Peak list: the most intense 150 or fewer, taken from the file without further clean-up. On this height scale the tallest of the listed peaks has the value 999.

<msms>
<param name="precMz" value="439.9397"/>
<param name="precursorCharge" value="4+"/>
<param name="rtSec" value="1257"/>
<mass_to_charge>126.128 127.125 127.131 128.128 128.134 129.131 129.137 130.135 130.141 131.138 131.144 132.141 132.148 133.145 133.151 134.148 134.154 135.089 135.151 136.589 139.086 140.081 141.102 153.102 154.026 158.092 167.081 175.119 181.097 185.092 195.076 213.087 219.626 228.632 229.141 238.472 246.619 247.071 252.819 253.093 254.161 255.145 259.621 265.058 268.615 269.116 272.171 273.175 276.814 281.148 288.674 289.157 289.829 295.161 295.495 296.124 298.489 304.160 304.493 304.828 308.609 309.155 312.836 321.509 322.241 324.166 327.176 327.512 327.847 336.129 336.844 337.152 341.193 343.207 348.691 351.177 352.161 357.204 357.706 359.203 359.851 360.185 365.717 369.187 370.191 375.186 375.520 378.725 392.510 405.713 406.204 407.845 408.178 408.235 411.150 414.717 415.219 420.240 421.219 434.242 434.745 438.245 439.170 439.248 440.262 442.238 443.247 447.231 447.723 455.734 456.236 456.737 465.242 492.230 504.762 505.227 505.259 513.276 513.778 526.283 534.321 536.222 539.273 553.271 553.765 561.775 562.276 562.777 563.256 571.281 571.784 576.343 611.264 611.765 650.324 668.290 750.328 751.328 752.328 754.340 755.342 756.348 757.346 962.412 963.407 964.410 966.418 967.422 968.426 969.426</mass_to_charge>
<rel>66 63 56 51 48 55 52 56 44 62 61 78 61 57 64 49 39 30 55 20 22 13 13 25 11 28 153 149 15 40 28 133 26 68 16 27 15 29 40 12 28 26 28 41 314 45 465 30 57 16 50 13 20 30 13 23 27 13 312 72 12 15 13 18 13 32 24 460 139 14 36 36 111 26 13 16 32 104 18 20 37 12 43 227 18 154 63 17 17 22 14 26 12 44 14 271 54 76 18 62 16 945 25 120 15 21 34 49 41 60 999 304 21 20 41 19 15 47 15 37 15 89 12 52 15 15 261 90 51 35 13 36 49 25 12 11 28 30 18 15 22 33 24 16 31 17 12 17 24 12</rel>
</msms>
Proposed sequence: [+304.2071]-DRHDT[+79.9663]PDPS[+79.9663]PR (near certain, 99%)
Modified residues: a TMTpro tag on the N-terminus, phosphorylation on T5 and phosphorylation on S9
Elemental formula: C60[13C]7H108N20[15N]2O29P2
Mass error: -0.4 ppm
Matched intensity: 64%
Backbone bonds with an ion: 8 of 10
From protein: BUD13 homolog (BUD13, Q9BRD0)
Species: Homo sapiens
Neutral mass: 1755.730 Da
Matched peaks: y1 175.119, y2 272.171, y2++ 136.589, y4 536.222, y4++ 268.615, b1 420.240, b2 576.343, b2++ 288.674, b3++ 357.204, b3+++ 238.472, b4++ 414.717, b4+++ 276.814, b5++ 505.227, b5+++ 337.152, b7++ 611.264, b7+++ 407.845, y1-NH3 158.092, y2-H2O 254.161, y2-NH3 255.145, y3-H3PO4 341.193, y4-H3PO4 438.245, y4-H3PO4++ 219.626, y5-H3PO4 553.271, y6-H3PO4 650.324, b3-NH3++ 348.691, b4-H2O++ 405.713, b4-NH3++ 406.204, b5-H3PO4++ 456.236, b6-H3PO4++ 504.762, b7-H3PO4++ 562.276, internal PD-CO 185.092, internal PD 213.087, internal HD 253.093, internal PS[+79.9663] 265.058, reporter ion 126.128, reporter ion 127.125, reporter ion 127.131, reporter ion 128.128, reporter ion 128.134, reporter ion 129.131, reporter ion 129.137, reporter ion 130.135, reporter ion 130.141, reporter ion 131.138, reporter ion 131.144, reporter ion 132.141, reporter ion 132.148, reporter ion 133.145, reporter ion 133.151, reporter ion 134.148, reporter ion 134.154, reporter ion 135.151, y4++ M+1 269.116, y2 M+1 273.175, b3++ M+1 357.706, b7+++ M+1 408.178, b4++ M+1 415.219, y4-H3PO4 M+1 439.248, b5-H3PO4++ M+1 456.737, b7-H3PO4++ M+1 562.777, b7++ M+1 611.765

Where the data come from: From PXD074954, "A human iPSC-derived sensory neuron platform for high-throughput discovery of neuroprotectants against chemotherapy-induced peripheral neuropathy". Source species: Homo sapiens. SDS lysis, reduction/alkylation, methanol/chloroform precipitation, Lys-C/trypsin digestion, Fe-NTA phosphopeptide enrichment, TMTpro 18plex labelling, high-pH reversed-phase fractionation into 24 fractions, LC-MS/MS on Orbitrap Ascend. Sample conditions: run type: fraction series; extract: Fe-NTA phosphopeptide enrichment; fraction: 17. The protease used was trypsin. Run on Orbitrap Ascend, fragmented with HCD.